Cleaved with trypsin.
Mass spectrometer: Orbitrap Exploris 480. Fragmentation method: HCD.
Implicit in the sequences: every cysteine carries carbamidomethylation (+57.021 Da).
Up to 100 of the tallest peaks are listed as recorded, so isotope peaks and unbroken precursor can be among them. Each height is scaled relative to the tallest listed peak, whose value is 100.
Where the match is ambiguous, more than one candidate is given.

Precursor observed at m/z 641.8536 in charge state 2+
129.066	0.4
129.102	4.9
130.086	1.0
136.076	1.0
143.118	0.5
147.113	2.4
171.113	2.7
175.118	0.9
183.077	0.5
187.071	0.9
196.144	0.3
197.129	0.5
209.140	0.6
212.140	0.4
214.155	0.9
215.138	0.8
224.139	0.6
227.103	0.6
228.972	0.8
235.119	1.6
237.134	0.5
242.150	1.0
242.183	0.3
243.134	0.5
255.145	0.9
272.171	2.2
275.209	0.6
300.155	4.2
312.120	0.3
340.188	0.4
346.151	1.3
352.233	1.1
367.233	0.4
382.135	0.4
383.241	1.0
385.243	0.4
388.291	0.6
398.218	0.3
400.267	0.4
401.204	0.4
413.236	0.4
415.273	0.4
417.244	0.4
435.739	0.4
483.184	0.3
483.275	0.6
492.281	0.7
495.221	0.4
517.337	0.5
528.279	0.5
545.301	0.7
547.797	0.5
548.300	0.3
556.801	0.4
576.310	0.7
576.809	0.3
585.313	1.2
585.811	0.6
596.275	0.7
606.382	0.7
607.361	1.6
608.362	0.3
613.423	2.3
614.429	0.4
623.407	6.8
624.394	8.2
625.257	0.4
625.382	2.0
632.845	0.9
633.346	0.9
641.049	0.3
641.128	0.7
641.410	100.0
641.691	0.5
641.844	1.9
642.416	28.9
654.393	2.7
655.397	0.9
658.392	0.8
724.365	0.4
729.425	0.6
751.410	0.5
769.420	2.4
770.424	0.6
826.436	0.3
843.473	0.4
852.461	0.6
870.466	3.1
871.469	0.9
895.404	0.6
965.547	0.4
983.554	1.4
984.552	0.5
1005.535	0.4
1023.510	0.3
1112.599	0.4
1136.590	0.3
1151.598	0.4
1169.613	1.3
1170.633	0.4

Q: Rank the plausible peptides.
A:
1) LGELTDHELKK | 99%

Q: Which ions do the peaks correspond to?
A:
129.10,y1-H2O
130.09,y1-NH3
143.12,a2
147.11,y1
171.11,b2
275.21,y2
300.16,b3
382.14,internal DHE
385.24,a4
388.29,y3
401.20,internal GELT
413.24,b4
435.74,y7^2+
483.18,internal TDHE
483.28,y8-H2O^2+
492.28,y8^2+
495.22,internal DHEL
517.34,y4
547.80,y9-H2O^2+
548.30,y9-H2O^2+ M+1
556.80,y9^2+
576.31,y10-H2O^2+
576.81,y10-H2O^2+ M+1
585.31,y10^2+
585.81,y10^2+ M+1
632.85,precursor-H2O^2+
633.35,precursor-H2O^2+ M+1
654.39,y5
655.40,y5 M+1
751.41,y6-H2O
769.42,y6
770.42,y6 M+1
852.46,y7-H2O
870.47,y7
871.47,y7 M+1
895.40,b8
965.55,y8-H2O
983.55,y8
984.55,y8 M+1
1112.60,y9
1136.59,b10
1151.60,y10-H2O
1169.61,y10

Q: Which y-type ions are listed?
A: y1, y2, y3, y4, y5, y6, y7, y8, y9 and y10.

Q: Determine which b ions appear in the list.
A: b2, b3, b4, b8 and b10.